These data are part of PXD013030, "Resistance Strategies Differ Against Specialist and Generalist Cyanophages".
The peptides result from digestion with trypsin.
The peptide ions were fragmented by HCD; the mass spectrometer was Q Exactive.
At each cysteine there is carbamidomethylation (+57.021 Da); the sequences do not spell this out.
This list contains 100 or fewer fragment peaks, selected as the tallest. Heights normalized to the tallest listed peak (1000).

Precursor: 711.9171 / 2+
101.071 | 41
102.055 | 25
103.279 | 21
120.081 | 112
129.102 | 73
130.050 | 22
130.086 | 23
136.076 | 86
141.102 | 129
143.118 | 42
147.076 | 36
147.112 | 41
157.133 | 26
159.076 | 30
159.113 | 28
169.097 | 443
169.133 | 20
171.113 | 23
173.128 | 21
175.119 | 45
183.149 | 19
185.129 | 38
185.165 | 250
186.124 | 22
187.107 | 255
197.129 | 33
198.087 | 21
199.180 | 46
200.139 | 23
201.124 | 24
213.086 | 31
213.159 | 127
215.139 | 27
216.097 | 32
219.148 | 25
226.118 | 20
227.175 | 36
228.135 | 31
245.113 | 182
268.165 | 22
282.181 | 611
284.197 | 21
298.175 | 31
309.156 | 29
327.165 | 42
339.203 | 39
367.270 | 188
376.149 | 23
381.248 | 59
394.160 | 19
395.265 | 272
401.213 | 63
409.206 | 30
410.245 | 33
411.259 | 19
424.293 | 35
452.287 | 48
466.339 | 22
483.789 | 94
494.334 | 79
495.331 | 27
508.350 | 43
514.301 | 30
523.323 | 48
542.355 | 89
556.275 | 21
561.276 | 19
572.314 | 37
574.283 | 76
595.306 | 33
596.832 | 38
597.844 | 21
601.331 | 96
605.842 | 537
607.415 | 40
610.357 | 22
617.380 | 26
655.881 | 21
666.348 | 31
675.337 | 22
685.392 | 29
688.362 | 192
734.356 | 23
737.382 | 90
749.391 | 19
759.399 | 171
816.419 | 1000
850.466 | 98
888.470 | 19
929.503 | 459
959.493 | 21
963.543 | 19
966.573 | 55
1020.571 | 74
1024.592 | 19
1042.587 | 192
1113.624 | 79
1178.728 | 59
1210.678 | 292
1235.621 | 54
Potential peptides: {"IVPALIGASSLRPE": 0.99}
Modifications: none
Chemical formula: C64H111N17O19
Mass error: -3.2 ppm
Backbone bonds with an ion: 11 of 13
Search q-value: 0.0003
Precursor neutral mass: 1421.820 Da
Order taken from the database: I1-V2, P13-E14
Interpreted peaks:
245.11 → y2 +PE
401.21 → y3 +R
514.30 → y4 +L
601.33 → y5 +S
688.36 → y6 +S
759.40 → y7 +A
816.42 → y8 +G
929.50 → y9 +I
1042.59 → y10 +L
1113.62 → y11 +A
1210.68 → y12 +P
605.84 → y12++
213.16 → b2 +IV
381.25 → b4 +PA
494.33 → b5 +L
607.42 → b6 +I
1178.73 → b12
130.05 → y1-H2O
596.83 → y12-H2O++
185.17 → a2
466.34 → a5
141.10 → int(PA-CO)
143.12 → int(IG-CO)
157.13 → int(AL-CO)
159.08 → int(AS)
169.10 → int(PA)
169.13 → int(VP-CO)
171.11 → int(IG)
173.13 → int(SL-CO)
185.13 → int(AL)
197.13 → int(VP)
198.09 → int(GAS-H2O)
199.18 → int(LI-CO)
201.12 → int(SL)
216.10 → int(GAS)
227.18 → int(LI)
268.17 → int(VPA)
282.18 → int(PAL)
284.20 → int(LIG)
395.27 → int(PALI)
452.29 → int(PALIG)
523.32 → int(PALIGA)
102.06 → Imm-E